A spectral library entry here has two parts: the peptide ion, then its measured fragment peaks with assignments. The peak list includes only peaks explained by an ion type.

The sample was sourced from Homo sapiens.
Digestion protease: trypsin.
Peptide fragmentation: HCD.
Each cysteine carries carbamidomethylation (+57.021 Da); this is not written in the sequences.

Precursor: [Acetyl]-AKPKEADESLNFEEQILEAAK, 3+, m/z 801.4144
120.080/0.290 = imm(F)
129.102/1.000 = y1-H2O
130.086/0.161 = y1-NH3
147.113/0.384 = y1
200.139/0.121 = y2-H2O
201.123/0.162 = y2-NH3
214.155/0.063 = a2
218.150/0.173 = y2
242.150/0.148 = b2
289.187/0.239 = y3
418.230/0.191 = y4
531.312/0.339 = y5
644.400/0.204 = y6
772.462/0.110 = y7
901.495/0.293 = y8
911.460/0.151 = b8
1030.542/0.343 = y9
1177.628/0.120 = y10
1225.623/0.081 = b11
Estimated confidence: strong, 90%

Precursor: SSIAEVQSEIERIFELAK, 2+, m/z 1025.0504
120.081/0.068 = imm(F)
129.103/0.361 = y1-H2O
130.087/0.263 = y1-NH3
147.113/0.577 = y1
175.072/0.079 = b2
185.129/0.104 = IA internal
200.140/0.148 = y2-H2O
201.087/0.214 = AE internal
201.124/0.083 = y2-NH3
218.150/0.965 = y2
243.134/0.069 = EI internal
270.145/0.677 = b3-H2O
277.119/0.129 = FE internal
288.155/0.510 = b3
300.156/0.152 = AEV internal
314.171/0.174 = IAE internal
331.234/1.000 = y3
341.182/0.122 = b4-H2O
359.193/0.512 = b4
390.202/0.166 = IFE internal
413.242/0.092 = IAEV internal
428.216/0.069 = AEVQ internal
442.268/0.073 = y4-H2O
470.225/0.456 = b5-H2O
488.236/0.660 = b5
559.308/0.129 = a6
569.294/0.326 = b6-H2O
587.306/0.396 = b6
607.346/0.447 = y5
665.337/0.356 = b12 2+
697.349/0.080 = b7-H2O
715.366/0.133 = b7
720.427/0.163 = y6
721.879/0.173 = b13 2+
731.903/0.144 = y12 2+
781.432/0.405 = y13 2+
785.377/0.066 = b8-NH3
786.408/0.073 = b14-H2O 2+
795.413/0.127 = b14 2+
802.394/0.082 = b8
845.950/0.252 = y14 2+
850.924/0.119 = b15-H2O 2+
859.934/0.437 = b15 2+
876.531/0.345 = y7
881.474/0.399 = y15 2+
916.472/0.141 = b16 2+
931.446/0.081 = b9
938.012/0.178 = y16 2+
951.992/0.106 = b17 2+
1005.572/0.250 = y8
1016.045/0.389 = p-H2O 2+
1016.542/0.588 = p-NH3 2+
1044.516/0.064 = b10
1118.659/0.295 = y9
1247.703/0.223 = y10
1316.715/0.132 = y11-H2O
1329.676/0.189 = b12
1334.731/0.617 = y11
1414.749/0.068 = a13
1415.755/0.094 = a13 isotope
1442.758/0.259 = b13
1445.765/0.228 = y12-NH3
1462.793/0.569 = y12
1544.835/0.092 = y13-NH3
1561.855/0.335 = y13
1589.827/0.224 = b14
1690.900/0.180 = y14
1718.870/0.422 = b15
1761.941/0.093 = y15
1831.943/0.282 = b16
1902.979/0.201 = b17
Estimated confidence: very strong, 99%